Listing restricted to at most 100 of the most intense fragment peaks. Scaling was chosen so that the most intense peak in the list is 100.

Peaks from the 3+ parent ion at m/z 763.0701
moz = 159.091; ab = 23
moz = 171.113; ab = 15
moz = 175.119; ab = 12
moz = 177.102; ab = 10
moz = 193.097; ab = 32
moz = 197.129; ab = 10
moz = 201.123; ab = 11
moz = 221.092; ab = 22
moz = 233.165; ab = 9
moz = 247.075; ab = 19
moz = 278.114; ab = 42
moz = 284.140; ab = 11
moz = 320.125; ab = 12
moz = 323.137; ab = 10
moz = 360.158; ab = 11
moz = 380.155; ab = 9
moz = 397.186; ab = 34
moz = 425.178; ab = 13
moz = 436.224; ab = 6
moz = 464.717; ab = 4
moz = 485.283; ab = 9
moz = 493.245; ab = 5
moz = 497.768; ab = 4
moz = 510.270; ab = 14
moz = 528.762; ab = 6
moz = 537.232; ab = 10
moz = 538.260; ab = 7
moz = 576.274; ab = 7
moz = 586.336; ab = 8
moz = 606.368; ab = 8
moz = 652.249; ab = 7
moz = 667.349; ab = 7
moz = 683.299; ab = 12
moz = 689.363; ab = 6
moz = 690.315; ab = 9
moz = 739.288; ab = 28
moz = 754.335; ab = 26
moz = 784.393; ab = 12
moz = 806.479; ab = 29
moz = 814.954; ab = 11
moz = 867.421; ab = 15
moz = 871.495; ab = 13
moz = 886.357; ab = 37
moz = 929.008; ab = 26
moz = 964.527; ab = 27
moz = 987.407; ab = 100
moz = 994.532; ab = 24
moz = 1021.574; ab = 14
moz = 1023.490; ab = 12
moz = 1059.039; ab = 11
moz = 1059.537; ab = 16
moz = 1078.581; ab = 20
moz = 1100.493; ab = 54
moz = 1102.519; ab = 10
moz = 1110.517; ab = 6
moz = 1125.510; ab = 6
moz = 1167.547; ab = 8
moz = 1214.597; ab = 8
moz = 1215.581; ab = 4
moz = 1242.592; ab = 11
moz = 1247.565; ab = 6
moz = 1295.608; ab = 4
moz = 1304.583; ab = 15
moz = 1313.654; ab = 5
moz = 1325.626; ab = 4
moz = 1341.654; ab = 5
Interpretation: MDLADLTEQQKIVQRLEEK 90%
Chemical formula: C97H167N27O34S
Calculated monoisotopic mass: 2286.1889 Da
Mass error: -0.2 ppm
Share of listed intensity explained: 13%
Bonds covered: 6 of 18
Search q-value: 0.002
Organism: Mus musculus
Measured neutral mass: 2286.188 Da
Residues whose order the peaks leave open: T7-K19
Assignments:
m/z 247.075: b2
m/z 360.158: b3
m/z 814.954: y13++
m/z 871.495: y14++
m/z 929.008: y15++
m/z 964.527: y16++
m/z 1078.581: y18++

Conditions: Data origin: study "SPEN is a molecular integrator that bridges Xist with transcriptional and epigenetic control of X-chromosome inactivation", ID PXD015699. Sample organism: Mus musculus. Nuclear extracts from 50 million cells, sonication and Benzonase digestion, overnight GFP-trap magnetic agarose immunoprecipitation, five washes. Conditions of this sample: material: nuclear extract; extract: GFP-trap immunoprecipitate. Enzyme: trypsin. MS2 spectra: HCD, acquired on Q Exactive HF-X.